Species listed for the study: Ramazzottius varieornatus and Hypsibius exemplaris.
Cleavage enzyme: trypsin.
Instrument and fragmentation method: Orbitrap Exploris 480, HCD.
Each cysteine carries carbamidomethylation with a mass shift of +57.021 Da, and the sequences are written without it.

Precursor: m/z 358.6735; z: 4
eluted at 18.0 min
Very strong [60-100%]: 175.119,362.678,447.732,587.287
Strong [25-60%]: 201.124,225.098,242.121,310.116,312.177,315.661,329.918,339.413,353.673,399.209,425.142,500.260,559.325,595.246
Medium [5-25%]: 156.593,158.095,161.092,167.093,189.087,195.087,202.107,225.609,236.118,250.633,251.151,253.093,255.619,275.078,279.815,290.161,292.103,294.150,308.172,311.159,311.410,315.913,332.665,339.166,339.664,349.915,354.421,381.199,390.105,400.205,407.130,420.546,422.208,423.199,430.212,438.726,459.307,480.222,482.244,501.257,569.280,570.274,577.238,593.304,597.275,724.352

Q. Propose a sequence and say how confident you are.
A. DGHDIGLHSTSHR
Reliability: 99%

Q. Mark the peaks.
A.
175.119 → y1
312.177 → y2
156.593 → y2(2+)
399.209 → y3
500.260 → y4
250.633 → y4(2+)
587.287 → y5
294.150 → y5(2+)
724.352 → y6
362.678 → y6(2+)
242.121 → y6(3+)
279.815 → y7(3+)
447.732 → y8(2+)
420.546 → y11(3+)
315.661 → y11(4+)
329.918 → y12(4+)
310.116 → b3
425.142 → b4
595.246 → b6
423.199 → b8(2+)
158.095 → y1-17
381.199 → y3-18
482.244 → y4-18
569.280 → y5-18
570.274 → y5-17
353.673 → y6-18(2+)
438.726 → y8-18(2+)
292.103 → b3-18
407.130 → b4-18
577.238 → b6-18
354.421 → parent-17(4+)
161.092 → int(ST-28)
167.093 → int(GH-28)
189.087 → int(ST)
195.087 → int(GH)
225.098 → int(HS)
251.151 → int(LH)
253.093 → int(HD)
308.172 → int(GLH)
315.913 → y11(4+)+i